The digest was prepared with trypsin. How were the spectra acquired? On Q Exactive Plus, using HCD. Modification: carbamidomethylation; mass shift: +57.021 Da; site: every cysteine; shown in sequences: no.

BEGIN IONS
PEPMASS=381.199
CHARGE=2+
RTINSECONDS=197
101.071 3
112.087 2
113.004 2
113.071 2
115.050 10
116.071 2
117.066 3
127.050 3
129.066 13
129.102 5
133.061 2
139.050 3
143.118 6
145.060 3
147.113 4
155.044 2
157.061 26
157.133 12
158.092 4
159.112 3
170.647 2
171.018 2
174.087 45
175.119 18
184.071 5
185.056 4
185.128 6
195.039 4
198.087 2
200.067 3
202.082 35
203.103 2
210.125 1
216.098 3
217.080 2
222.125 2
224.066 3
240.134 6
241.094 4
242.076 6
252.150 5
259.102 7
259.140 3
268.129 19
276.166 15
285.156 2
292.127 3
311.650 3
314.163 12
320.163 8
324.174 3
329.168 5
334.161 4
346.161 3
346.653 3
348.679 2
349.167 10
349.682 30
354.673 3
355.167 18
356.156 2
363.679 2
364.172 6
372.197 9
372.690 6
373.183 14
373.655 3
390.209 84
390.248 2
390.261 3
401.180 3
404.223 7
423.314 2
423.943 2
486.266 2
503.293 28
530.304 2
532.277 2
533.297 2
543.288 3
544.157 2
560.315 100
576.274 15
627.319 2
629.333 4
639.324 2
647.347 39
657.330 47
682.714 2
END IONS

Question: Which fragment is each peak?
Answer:
m/z 175.119: y1
m/z 276.166: y2
m/z 390.209: y3
m/z 503.293: y4
m/z 252.150: y4++
m/z 560.315: y5
m/z 647.347: y6
m/z 324.174: y6++
m/z 202.082: b2
m/z 259.102: b3
m/z 158.092: y1-NH3
m/z 259.140: y2-NH3
m/z 373.183: y3-NH3
m/z 486.266: y4-NH3
m/z 543.288: y5-NH3
m/z 629.333: y6-H2O
m/z 184.071: b2-H2O
m/z 185.056: b2-NH3
m/z 241.094: b3-H2O
m/z 242.076: b3-NH3
m/z 174.087: a2
m/z 372.197: p-H2O++
m/z 117.066: int. SG-CO
m/z 127.050: int. SG-H2O
m/z 145.060: int. SG
m/z 198.087: int. NT-H2O
m/z 216.098: int. NT
m/z 285.156: int. GIN
m/z 112.087: imm R-NH3

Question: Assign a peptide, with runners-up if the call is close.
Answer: NSGINTR
Confidence in the match: almost certain

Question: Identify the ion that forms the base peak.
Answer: The m/z 560.315 peak is y5, meaning the last 5 residues (GINTR), charge 1+.

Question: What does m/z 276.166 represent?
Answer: m/z 276.166 corresponds to y2, i.e. the last 2 residues (TR), charge 1+.